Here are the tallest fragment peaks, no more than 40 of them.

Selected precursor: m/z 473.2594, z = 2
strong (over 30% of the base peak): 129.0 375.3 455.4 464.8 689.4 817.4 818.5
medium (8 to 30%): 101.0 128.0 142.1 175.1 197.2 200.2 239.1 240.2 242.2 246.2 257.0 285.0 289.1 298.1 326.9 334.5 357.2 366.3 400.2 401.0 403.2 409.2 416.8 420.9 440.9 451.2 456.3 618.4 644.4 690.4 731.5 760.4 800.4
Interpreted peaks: 101.0 is a1, 175.1 is y1, 239.1 is b2-H2O, 240.2 is b2-NH3, 375.3 is y3, 409.2 is y7^2, 618.4 is y5, 689.4 is y6, 690.4 is y6+i, 800.4 is y7-NH3, 817.4 is y7, 818.5 is y7+i
Suggested sequence: KQAQDSIR - 99%
Calculated monoisotopic mass: 944.5039 Da
Bond coverage: 5 of 7
Protein match: Small ribosomal subunit protein uS2 (rpsB, B8I6D2)
Residues: 74-81
Neutral mass: 944.504 Da

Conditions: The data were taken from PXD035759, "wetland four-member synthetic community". Sample details: organism: Ruminiclostridium cellulolyticum + Desulfovibrio vulgaris + Methanospirillum hungatei + Methanosaeta concilii; strain: H10 + Hildenborough + JF-1 + GP6; material: cells (quad-culture cell pellet); medium: modified VM medium with 10 g/L cellulose. Protease used: trypsin. Fragment spectra were generated by HCD and measured on LTQ Orbitrap Elite. Low-resolution MS/MS; allow 0.5 m/z on fragment masses.